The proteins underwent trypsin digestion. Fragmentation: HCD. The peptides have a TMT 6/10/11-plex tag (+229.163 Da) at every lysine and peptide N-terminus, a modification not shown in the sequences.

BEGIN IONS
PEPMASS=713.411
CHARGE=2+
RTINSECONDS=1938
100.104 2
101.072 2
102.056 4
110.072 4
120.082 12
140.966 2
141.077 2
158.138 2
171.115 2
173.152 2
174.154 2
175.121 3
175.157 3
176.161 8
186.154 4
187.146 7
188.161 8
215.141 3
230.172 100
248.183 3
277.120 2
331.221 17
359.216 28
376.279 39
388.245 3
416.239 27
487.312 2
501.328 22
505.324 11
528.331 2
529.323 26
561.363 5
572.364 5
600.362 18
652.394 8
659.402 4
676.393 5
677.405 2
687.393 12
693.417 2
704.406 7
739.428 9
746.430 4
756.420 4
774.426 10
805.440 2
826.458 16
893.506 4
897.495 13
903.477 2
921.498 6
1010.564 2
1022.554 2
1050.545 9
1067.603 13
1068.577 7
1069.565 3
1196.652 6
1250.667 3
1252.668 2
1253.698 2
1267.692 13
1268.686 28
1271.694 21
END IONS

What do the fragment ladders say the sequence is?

From precursor m/z 713.411 and charge 2+, the neutral mass comes to 1424.807 Da.

The y series is read from the C-terminus and starts from water plus a proton (19.018):
y1 376.279: +357.261 = K(+229.16)
y2 505.324: +129.045 = E
y3 652.394: +147.070 = F
y4 739.428: +87.034 = S
y5 826.458: +87.030 = S
y6 897.495: +71.037 = A
y8 1067.603: +170.108 = a gap consistent with A + V, or G + L/I
Mass difference, last y ion to MH+: 358.21 = E with the terminal +229.16

Reading the b ions from the N-terminus, with a proton (1.007) as the start:
b1 359.216: +358.209 = E with the terminal +229.16
b2 416.239: +57.023 = G
b3 529.323: +113.084 = L/I
b4 600.362: +71.039 = A
b5 687.393: +87.031 = S
b6 774.426: +87.033 = S
b7 921.498: +147.072 = F
b8 1050.545: +129.047 = E
Whole peptide (MH+, less water) minus the last b ion: 357.26 = K(+229.16)

Match = EGLASSFEK, mass (calc.) = 1424.792 Da. The masses do not tell L from I, so that choice is not read from the ladders.

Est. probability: 0.99
Peak identities: y1 (376.28), y2 (505.32), y3 (652.39), y4 (739.43), y5 (826.46), y6 (897.50), y8 (1067.60), b1 (359.22), b2 (416.24), b3 (529.32), b4 (600.36), b5 (687.39), b6 (774.43), b7 (921.50), b8 (1050.55), y2-H2O (487.31), b6-H2O (756.42), a1 (331.22), a2 (388.25), a3 (501.33), a4 (572.36), a5 (659.40), a6 (746.43), a7 (893.51), precursor-H2O 2+ (704.41), int GL (171.12), int FE (277.12), E immonium (102.06), F immonium (120.08), whole tag (230.17)